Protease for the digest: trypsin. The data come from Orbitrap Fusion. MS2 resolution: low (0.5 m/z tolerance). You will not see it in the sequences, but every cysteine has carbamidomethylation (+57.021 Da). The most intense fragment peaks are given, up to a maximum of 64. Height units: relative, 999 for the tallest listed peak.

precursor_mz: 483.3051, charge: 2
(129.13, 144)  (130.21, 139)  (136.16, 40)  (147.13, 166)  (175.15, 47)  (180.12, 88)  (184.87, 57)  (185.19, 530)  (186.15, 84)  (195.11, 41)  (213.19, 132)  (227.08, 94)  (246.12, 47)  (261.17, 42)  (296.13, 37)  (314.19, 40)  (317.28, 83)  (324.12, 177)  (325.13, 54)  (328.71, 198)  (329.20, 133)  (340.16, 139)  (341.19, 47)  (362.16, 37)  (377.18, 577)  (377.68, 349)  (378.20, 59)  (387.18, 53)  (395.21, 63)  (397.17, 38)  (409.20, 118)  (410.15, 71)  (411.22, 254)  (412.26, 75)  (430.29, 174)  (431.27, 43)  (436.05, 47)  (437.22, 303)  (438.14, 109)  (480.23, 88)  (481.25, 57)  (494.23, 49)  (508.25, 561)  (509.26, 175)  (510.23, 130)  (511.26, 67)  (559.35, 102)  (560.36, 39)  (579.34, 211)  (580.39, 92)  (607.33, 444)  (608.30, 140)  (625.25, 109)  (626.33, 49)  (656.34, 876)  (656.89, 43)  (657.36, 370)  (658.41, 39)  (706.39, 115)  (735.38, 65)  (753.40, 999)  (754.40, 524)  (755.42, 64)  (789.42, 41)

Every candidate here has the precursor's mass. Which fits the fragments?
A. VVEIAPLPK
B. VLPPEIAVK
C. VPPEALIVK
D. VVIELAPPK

B, namely VLPPEIAVK.

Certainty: 99%
Fragment annotation:
y7	753.40
y6	656.34
y7(2+)	377.18
a2	185.19
y7 13C	754.40
y6(2+)	328.71
y4	430.29
y1	147.13
y1-H2O	129.13
b2	213.19
y5	559.35
y3	317.28
y7-H2O	735.38
y2	246.12
y4 13C	431.27
b2-H2O	195.11
y5 13C	560.36